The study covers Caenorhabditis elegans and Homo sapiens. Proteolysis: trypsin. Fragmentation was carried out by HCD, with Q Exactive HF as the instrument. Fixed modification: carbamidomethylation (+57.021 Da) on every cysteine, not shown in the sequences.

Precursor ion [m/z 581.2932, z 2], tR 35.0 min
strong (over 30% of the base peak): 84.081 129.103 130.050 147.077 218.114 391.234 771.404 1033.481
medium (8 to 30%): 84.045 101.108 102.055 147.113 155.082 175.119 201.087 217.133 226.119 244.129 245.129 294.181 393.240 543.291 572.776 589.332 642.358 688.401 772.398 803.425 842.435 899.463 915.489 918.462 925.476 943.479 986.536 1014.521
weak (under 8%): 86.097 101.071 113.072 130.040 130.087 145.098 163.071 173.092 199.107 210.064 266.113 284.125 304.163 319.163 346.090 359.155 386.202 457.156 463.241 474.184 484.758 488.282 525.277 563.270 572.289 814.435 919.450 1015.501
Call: KDDDVTALER (firm, 99%)
Mods: none
Theoretical neutral mass: 1160.5673 Da
Explained intensity: 34%
Protein: Neuropeptide-like peptide 36 (nlp-36, Q03561)
Location: 42-51
Taxon: Caenorhabditis elegans
Annotated peaks: K-17 immonium 84.081 | y9 1033.481 | y5 589.332 | y1 175.119 | y8 918.462 | E immonium 102.055 | y6 688.401 | y7 803.425 | E-18 immonium 84.045 | a1 101.108 | b2 244.129 | b2-18 226.119 | parent-17^2+ 572.776 | b3 359.155 | b4 474.184 | y4 488.282 | parent-18^2+ 572.289 | L/I immonium 86.097 | y2 304.163 | b4-17 457.156 | int(DDD) 346.090